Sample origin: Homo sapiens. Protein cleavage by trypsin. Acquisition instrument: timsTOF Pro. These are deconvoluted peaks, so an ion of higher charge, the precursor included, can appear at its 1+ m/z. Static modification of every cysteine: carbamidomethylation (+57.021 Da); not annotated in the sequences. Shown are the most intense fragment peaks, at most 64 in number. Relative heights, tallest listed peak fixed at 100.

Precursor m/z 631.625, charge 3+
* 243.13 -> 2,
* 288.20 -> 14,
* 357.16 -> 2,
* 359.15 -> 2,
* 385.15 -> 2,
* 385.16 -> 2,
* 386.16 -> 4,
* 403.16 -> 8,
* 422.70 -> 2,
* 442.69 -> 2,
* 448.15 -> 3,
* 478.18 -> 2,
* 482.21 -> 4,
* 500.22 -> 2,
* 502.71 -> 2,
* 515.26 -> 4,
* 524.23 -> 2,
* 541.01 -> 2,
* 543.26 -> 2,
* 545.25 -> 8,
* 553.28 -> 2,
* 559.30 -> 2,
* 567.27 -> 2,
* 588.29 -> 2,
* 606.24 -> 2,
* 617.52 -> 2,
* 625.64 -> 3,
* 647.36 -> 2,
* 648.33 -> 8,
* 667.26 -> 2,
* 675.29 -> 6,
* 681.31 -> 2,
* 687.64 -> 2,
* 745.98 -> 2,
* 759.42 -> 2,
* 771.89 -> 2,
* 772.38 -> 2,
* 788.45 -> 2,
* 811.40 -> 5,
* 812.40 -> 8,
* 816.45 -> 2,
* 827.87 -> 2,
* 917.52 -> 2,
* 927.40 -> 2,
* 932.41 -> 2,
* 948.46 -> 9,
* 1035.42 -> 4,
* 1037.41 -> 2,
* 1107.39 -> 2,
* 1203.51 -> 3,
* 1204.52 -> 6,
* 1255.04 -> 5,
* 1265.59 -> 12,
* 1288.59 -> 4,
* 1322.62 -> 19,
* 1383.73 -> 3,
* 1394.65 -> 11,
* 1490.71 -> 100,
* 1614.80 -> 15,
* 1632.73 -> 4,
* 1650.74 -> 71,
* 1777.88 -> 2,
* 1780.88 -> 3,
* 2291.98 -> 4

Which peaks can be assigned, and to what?
288.20 y2; 648.33 y6; 811.40 y7; 948.46 y8; 1265.59 y11; 1322.62 y12; 1490.71 y14; 1650.74 y15; 243.13 b2; 403.16 b3; 500.22 b4; 1632.73 y15-18; 385.15 b3-18; 482.21 b4-18; 927.40 b9-18; 543.26 internal PAGPGY

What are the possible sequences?
1. EICPAGPGYHYSASDLR | firm, 99%

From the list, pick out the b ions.
b2, b3 and b4.

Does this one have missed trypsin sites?
None were missed.

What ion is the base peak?
The peak at m/z 1490.71 comes from y14, that is, the last 14 residues (PAGPGYHYSASDLR), charge 1+.

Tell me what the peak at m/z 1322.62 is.
The m/z 1322.62 peak is y12, meaning the last 12 residues (GPGYHYSASDLR), charge 1+.